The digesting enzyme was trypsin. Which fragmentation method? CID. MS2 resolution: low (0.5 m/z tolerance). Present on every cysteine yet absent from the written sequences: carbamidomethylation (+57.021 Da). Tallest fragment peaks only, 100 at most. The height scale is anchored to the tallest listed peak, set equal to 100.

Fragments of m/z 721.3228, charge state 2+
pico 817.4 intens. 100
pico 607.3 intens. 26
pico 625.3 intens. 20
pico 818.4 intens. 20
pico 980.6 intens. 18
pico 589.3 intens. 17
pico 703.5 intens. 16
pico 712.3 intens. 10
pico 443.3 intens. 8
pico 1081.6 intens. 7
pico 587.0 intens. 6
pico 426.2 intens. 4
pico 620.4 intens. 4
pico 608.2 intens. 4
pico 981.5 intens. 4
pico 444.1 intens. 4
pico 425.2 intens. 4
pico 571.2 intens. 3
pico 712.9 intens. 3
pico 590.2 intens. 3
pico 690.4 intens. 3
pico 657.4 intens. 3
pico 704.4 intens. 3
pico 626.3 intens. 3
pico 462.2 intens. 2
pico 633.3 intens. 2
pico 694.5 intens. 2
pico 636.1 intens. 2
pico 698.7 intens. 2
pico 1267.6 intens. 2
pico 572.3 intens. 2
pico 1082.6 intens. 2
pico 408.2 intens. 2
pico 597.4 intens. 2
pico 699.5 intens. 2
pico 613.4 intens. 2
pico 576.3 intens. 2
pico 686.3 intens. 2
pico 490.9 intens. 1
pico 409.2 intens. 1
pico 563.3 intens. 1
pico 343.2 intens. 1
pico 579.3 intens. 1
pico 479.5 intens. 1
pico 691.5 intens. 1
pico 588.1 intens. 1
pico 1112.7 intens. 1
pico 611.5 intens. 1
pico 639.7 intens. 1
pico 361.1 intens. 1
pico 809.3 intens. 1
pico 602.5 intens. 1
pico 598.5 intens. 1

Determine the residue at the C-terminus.
Arginine [R].

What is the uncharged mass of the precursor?
The neutral mass is 1440.631 Da, from (m/z − 1.00728) × 2.

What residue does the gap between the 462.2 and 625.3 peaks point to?
The residue matching the gap of 163.1 is tyrosine (Y), residue mass 163.1.

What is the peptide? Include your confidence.
SDGTTYPSGCQLR
Chance of being right: 99%

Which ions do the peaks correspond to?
{"b5": 462.2, "y4": 576.3, "b6-H2O": 607.3, "b6-H2O M+1": 608.2, "y11^2": 620.4, "b6": 625.3, "b6 M+1": 626.3, "y5": 633.3, "prec-H2O^2": 712.3, "b8": 809.3, "y7": 817.4, "y7 M+1": 818.4, "y8": 980.6, "y8 M+1": 981.5, "y9": 1081.6, "y9 M+1": 1082.6, "b12": 1267.6}

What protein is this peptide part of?
Insulin-like growth factor-binding protein 7 (IGFBP7, Q16270), residues 122 to 134.

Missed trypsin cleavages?
It has none.

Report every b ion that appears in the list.
b5, b6, b8 and b12.

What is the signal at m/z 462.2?
Ion: b5. m/z: 462.2. Corresponds to the first 5 residues (SDGTT), charge 1+.